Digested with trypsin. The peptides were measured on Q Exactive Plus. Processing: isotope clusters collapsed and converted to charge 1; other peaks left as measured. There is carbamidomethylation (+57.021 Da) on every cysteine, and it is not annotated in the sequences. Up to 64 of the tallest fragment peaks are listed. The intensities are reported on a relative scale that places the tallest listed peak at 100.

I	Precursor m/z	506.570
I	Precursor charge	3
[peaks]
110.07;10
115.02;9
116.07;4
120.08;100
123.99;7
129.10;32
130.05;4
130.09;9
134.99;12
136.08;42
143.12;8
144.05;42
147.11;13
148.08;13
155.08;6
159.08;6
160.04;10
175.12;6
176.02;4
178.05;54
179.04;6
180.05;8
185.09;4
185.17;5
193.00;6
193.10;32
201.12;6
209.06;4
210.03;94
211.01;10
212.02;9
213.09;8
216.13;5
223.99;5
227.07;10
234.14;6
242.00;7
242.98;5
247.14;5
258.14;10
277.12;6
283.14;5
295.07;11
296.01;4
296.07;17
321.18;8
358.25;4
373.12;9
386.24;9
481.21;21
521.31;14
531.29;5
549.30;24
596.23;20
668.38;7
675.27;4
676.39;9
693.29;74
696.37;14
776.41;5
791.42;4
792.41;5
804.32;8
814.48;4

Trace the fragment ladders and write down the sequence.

Neutral precursor mass: 1516.688 Da, from m/z 506.570 at charge 3+.

Starting from water plus a proton (19.018), the y series reads from the C-terminus:
y1 147.11: +128.09 = K
y2 234.14: +87.03 = S
y3 321.18: +87.04 = S
y4 481.21: +160.03 = C(+57.02)
y5 596.23: +115.02 = D
y6 693.29: +97.06 = P
MH+ exceeds the last y ion by 824.41, corresponding to an open gap

Reading the b ions from the N-terminus, with a proton (1.007) as the start:
b2 216.13: +215.12 = tentatively K + S, order unknown
b4 386.24: +170.11 = tentatively A + V, or G + L/I, order unknown
b5 549.30: +163.06 = Y
b6 696.37: +147.07 = F

Given the precursor mass, the b ion at 696.37 and the y ion at 693.29 break bonds that are 129.04 apart: E

Putting the steps together: [215.12 Da][170.11 Da]YFEPDCSSK. This is not a full sequence.

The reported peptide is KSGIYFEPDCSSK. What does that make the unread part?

KS accounts for the 215.12 gap (calc. 215.127).
GI accounts for the 170.11 gap (calc. 170.106).
The whole peptide comes to 1516.687 Da, against 1516.688 measured.

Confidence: firm
Assignments:
ion	m/z
Imm-F	120.08
y1-H2O+	129.10
y1-NH3+	130.09
Imm-Y	136.08
y1+	147.11
b2+	216.13
y2+	234.14
internal SGI	258.14
y3+	321.18
a4+	358.25
internal PDC	373.12
b4+	386.24
y4+	481.21
a5+	521.31
b5-H2O+	531.29
b5+	549.30
y5+	596.23
a6+	668.38
y6-H2O+	675.27
y6+	693.29
b6+	696.37
y7-H2O+	804.32